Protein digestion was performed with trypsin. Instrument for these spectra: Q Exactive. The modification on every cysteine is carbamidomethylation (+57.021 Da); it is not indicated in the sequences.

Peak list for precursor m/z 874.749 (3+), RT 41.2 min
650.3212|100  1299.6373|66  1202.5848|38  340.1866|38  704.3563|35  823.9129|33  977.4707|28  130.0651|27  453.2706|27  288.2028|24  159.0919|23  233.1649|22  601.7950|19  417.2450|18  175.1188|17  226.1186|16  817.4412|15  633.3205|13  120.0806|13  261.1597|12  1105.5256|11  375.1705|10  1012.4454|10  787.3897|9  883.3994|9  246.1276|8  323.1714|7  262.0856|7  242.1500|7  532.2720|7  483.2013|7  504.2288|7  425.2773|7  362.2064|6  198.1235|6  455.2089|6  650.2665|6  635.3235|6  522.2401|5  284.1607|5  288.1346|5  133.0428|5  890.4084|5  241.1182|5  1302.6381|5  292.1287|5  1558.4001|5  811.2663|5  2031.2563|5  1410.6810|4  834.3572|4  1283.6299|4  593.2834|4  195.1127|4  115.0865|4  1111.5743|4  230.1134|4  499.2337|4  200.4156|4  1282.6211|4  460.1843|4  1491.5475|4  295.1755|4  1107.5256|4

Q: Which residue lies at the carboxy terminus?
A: Arginine, written R.

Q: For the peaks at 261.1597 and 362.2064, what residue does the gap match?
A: The spacing comes out at 101.0467. That corresponds to threonine (T), residue mass 101.0477.

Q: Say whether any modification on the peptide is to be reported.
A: Nope.

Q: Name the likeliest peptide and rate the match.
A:
1. FITCISGEWTQPPQCIATDELR, 0.99

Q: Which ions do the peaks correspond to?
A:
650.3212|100 [y11++]  1299.6373|66 [y11+]  1202.5848|38 [y10+]  340.1866|38 [?]  704.3563|35 [y6+]  823.9129|33 [?]  977.4707|28 [y8+]  130.0651|27 [?]  453.2706|27 [?]  288.2028|24 [y2+]  159.0919|23 [Imm-W]  233.1649|22 [a2+]  601.7950|19 [y10++]  417.2450|18 [y3+]  175.1188|17 [y1+]  226.1186|16 [int. QP]  817.4412|15 [y7+]  633.3205|13 [y5+]  120.0806|13 [Imm-F]  261.1597|12 [b2+]  1105.5256|11 [y9+]  375.1705|10 [int. ITC]  1012.4454|10 [?]  787.3897|9 [?]  883.3994|9 [?]  246.1276|8 [?]  323.1714|7 [int. QPP]  262.0856|7 [int. TC]  242.1500|7 [?]  532.2720|7 [y4+]  483.2013|7 [int. PPQC]  504.2288|7 [b4-H2O+]  425.2773|7 [?]  362.2064|6 [b3+]  198.1235|6 [int. QP-CO]  455.2089|6 [?]  650.2665|6 [?]  635.3235|6 [b5+]  522.2401|5 [b4+]  284.1607|5 [?]  288.1346|5 [int. WT]  133.0428|5 [Imm-C(cam)]  890.4084|5 [b8-H2O+]  241.1182|5 [?]  1302.6381|5 [?]  292.1287|5 [?]  1558.4001|5 [?]  811.2663|5 [?]  2031.2563|5 [?]  1410.6810|4 [?]  834.3572|4 [?]  1283.6299|4 [?]  593.2834|4 [y10-NH3++]  195.1127|4 [int. PP]  115.0865|4 [?]  1111.5743|4 [?]  230.1134|4 [int. TQ]  499.2337|4 [int. PQCI]  200.4156|4 [?]  1282.6211|4 [?]  460.1843|4 [int. SGEW]  1491.5475|4 [?]  295.1755|4 [?]  1107.5256|4 [?]